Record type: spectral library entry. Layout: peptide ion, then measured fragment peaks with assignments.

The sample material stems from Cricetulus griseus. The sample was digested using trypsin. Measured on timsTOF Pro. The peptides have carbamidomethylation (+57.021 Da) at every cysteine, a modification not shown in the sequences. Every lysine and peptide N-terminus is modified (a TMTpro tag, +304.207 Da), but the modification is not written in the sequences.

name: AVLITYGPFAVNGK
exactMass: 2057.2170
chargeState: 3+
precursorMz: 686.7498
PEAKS
110.067 <3.3>
120.081 <22.5> imm(F)
136.077 <60.7> imm(Y)
153.111 <3.2>
155.083 <24.4> int(GP)
160.092 <2.4>
187.136 <2.5>
217.134 <20.3>
230.171 <4.4>
237.124 <5.3>
253.232 <89.8>
257.255 <100.0>
261.270 <95.5>
265.284 <89.3>
285.228 <3.2>
295.151 <2.3>
301.127 <3.0>
310.201 <2.2>
316.166 <7.8> int(PFA)
337.199 <2.2>
341.188 <3.6>
345.196 <3.2>
348.256 <2.2> a1+
376.253 <12.4> b1+
381.246 <6.5>
383.204 <3.0>
385.192 <2.3>
401.775 <3.2>
415.260 <2.3>
447.323 <3.1> a2+
451.318 <6.7> y1+
460.300 <2.3>
474.323 <2.2>
475.320 <31.7> b2+
489.226 <2.4>
507.340 <2.0>
508.340 <17.4> y2+
547.308 <2.0>
560.406 <2.8> a3+
588.402 <70.8> b3+
605.361 <8.7> y3-NH3+
609.392 <2.8>
622.383 <38.6> y3+
625.369 <2.4>
673.493 <2.9> a4+
677.395 <2.2>
701.488 <55.0> b4+
703.495 <2.3>
721.451 <26.7> y4+
732.413 <1.9>
758.525 <6.8>
774.553 <4.4>
775.457 <3.5> y5-NH3+
783.518 <2.0>
784.525 <26.0> b5-H2O+
792.492 <8.2> y5+
802.535 <39.6> b5+
818.955 <2.0>
937.605 <4.9> a6+
939.566 <3.8> y6+
947.583 <3.5> b6-H2O+
965.600 <5.4> b6+
1004.614 <3.1> b7-H2O+
1022.622 <28.8> b7+
$$$$
Chance of being right: 0.99